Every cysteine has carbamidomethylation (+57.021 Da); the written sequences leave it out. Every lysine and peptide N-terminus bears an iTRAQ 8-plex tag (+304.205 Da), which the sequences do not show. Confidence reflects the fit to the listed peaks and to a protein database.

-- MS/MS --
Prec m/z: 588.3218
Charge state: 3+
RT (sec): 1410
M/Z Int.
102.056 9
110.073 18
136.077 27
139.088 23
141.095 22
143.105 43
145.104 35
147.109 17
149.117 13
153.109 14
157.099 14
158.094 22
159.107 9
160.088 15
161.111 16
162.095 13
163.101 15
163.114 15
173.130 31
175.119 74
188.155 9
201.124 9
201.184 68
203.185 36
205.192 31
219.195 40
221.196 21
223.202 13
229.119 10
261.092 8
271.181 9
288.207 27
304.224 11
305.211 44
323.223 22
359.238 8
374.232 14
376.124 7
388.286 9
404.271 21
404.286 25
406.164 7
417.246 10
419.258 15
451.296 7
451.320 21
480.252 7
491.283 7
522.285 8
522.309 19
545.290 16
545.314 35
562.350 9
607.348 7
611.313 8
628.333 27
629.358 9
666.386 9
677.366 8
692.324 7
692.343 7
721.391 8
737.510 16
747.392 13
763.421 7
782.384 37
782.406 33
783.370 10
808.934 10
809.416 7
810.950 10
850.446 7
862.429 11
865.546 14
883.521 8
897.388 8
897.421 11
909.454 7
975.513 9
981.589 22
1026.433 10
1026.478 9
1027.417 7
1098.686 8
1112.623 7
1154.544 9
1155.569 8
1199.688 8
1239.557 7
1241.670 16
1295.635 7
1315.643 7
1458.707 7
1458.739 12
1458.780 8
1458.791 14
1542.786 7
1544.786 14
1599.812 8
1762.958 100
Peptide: KEDMEYALR
Confidence in the match: confident
PTMs: only the fixed ones | Explained intensity: 25% | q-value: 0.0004 | Source protein: RRM domain-containing protein (SRSF9, A0ABI8A1G2)
Labelled peaks:
175.119	y1 +R
288.207	y2 +L
359.238	y3 +A
522.309	y4 +Y
782.384	y6 +ME
897.421	y7 +D
737.510	b1 +K
981.589	b3 +ED
1112.623	b4 +M
1241.670	b5 +E
158.094	y1-NH3
271.181	y2-NH3
1458.739	b7-NH3
1762.958	p
102.056	imm E
136.077	imm Y

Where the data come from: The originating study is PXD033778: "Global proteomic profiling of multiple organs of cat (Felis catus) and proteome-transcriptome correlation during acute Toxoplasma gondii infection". The sample analysed here came from Felis catus. Sample conditions: time: 7 days post-infection. Proteolysis was carried out with trypsin. Instrument | TripleTOF 5600.